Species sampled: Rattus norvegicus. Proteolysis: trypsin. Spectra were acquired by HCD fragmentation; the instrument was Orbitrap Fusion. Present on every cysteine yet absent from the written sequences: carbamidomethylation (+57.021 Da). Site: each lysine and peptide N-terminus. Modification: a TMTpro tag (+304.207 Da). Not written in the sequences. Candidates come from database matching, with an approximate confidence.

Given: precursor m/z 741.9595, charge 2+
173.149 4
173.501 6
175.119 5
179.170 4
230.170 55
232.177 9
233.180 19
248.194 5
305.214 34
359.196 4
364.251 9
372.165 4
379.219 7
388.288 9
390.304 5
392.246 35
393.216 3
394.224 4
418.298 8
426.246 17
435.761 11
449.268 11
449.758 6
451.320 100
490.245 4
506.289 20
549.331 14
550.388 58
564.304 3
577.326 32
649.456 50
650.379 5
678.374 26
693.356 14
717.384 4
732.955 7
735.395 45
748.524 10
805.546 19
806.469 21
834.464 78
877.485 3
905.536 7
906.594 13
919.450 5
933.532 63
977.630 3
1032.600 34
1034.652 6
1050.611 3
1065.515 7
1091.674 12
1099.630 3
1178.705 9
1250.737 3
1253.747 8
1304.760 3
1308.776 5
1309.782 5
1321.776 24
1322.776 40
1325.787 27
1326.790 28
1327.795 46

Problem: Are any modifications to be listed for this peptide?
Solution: Nope.

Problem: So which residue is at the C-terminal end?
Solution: K (lysine).

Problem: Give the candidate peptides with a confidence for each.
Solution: SGGATGVVVK
Match confidence: very high
Alternative assignments: none close

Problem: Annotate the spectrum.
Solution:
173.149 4 unassigned
173.501 6 unassigned
175.119 5 unassigned
179.170 4 unassigned
230.170 55 unassigned
232.177 9 unassigned
233.180 19 unassigned
248.194 5 unassigned
305.214 34 whole tag
359.196 4 unassigned
364.251 9 a1
372.165 4 unassigned
379.219 7 unassigned
388.288 9 unassigned
390.304 5 unassigned
392.246 35 b1
393.216 3 unassigned
394.224 4 unassigned
418.298 8 unassigned
426.246 17 unassigned
435.761 11 unassigned
449.268 11 b2
449.758 6 unassigned
451.320 100 y1
490.245 4 unassigned
506.289 20 b3
549.331 14 a4
550.388 58 y2
564.304 3 unassigned
577.326 32 b4
649.456 50 y3
650.379 5 a5
678.374 26 b5
693.356 14 unassigned
717.384 4 b6-H2O
732.955 7 prec-H2O++
735.395 45 b6
748.524 10 y4
805.546 19 y5
806.469 21 a7
834.464 78 b7
877.485 3 unassigned
905.536 7 a8
906.594 13 y6
919.450 5 unassigned
933.532 63 b8
977.630 3 y7
1032.600 34 b9
1034.652 6 y8
1050.611 3 unassigned
1065.515 7 unassigned
1091.674 12 y9
1099.630 3 unassigned
1178.705 9 unassigned
1250.737 3 unassigned
1253.747 8 unassigned
1304.760 3 unassigned
1308.776 5 unassigned
1309.782 5 unassigned
1321.776 24 unassigned
1322.776 40 unassigned
1325.787 27 unassigned
1326.790 28 unassigned
1327.795 46 unassigned

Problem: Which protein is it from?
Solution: Regulator of MON1-CCZ1 complex (Rmc1, Q5PPI8), residues 40 to 49.

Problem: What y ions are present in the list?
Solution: y1, y2, y3, y4, y5, y6, y7, y8 and y9.